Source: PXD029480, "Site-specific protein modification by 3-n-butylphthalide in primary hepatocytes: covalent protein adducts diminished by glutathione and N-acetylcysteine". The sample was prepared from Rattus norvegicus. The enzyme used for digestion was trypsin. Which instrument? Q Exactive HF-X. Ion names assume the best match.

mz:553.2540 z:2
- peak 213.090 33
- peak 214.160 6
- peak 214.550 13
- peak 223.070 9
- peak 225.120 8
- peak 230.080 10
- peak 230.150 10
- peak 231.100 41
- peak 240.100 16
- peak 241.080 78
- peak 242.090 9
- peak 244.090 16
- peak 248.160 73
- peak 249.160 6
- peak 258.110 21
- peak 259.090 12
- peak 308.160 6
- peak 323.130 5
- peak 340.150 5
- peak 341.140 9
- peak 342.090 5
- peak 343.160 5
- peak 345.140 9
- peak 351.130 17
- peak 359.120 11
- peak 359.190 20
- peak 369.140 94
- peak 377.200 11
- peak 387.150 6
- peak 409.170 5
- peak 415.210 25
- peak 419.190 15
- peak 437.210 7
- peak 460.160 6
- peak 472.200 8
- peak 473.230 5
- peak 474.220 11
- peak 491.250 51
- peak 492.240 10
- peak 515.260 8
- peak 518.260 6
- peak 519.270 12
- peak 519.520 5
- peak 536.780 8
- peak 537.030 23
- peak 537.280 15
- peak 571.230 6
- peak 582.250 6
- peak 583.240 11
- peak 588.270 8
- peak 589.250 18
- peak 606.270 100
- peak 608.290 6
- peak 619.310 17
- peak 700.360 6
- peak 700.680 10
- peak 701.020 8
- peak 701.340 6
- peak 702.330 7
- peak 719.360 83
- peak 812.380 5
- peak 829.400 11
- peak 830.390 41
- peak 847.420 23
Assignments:
| m/z | ion |
|---|---|
| 606.270 | y5 |
| 369.140 | b3-H2O |
| 719.360 | y6 |
| 241.080 | b2-H2O |
| 248.160 | y2 |
| 491.250 | y4 |
| 231.100 | a2 |
| 830.390 | y7-NH3 |
| 415.210 | y7-H2O++ |
| 847.420 | y7 |
| 258.110 | EQ internal |
| 359.190 | y3-H2O |
| 589.250 | y5-NH3 |
| 244.090 | NE internal |
| 259.090 | b2 |
| 829.400 | y7-H2O |
| 474.220 | y4-NH3 |
| 377.200 | y3 |
| 359.120 | DNE internal |
| 230.150 | y2-H2O |
| 345.140 | NET internal |
| 588.270 | y5-H2O |
| 472.200 | LDNE internal |
| 702.330 | y6-NH3 |
| 387.150 | b3 |
| 701.340 | y6-H2O |
| 473.230 | y4-H2O |
| 343.160 | LDN internal |
Proposed peptide: EEQLDNETK
Match confidence: very high
PTMs: none; Formula: C44H72N12O21; Theoretical neutral mass: 1104.4935 Da; Bonds covered: 6 of 8; Protein: Myosin-9 (Myh9, Q62812); Protein positions: 1821-1829; Protein's organism: Rattus norvegicus; Precursor neutral mass: 1104.493 Da